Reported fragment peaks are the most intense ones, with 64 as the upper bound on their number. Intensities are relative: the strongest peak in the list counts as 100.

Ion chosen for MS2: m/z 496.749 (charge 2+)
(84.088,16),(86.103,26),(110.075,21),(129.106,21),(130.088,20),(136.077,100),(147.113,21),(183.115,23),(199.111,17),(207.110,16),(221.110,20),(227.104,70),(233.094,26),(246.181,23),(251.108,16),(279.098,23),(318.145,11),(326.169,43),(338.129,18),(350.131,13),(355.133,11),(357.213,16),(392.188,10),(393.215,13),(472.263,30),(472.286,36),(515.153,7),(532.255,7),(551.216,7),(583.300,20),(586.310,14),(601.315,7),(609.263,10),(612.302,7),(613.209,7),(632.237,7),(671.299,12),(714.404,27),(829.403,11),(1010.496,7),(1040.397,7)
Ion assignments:
y1: 147.113
y2: 246.181
y4: 472.286
y5: 601.315
y6: 714.404
y7: 829.403
b2: 279.098
b3: 392.188
y1-NH3: 130.088
y3-H2O: 357.213
y5-H2O: 583.300
a2: 251.108
internal EP-CO: 199.111
internal EP: 227.104
internal PEV: 326.169
imm(Y): 136.077
First choice: YDIEPEVK, 99%
Bonds covered: 6 of 7 | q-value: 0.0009 | Precursor neutral mass: 991.483 Da

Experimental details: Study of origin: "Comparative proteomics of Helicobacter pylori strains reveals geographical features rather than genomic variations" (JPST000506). Sample details: organism: Helicobacter pylori. The digesting enzyme was trypsin.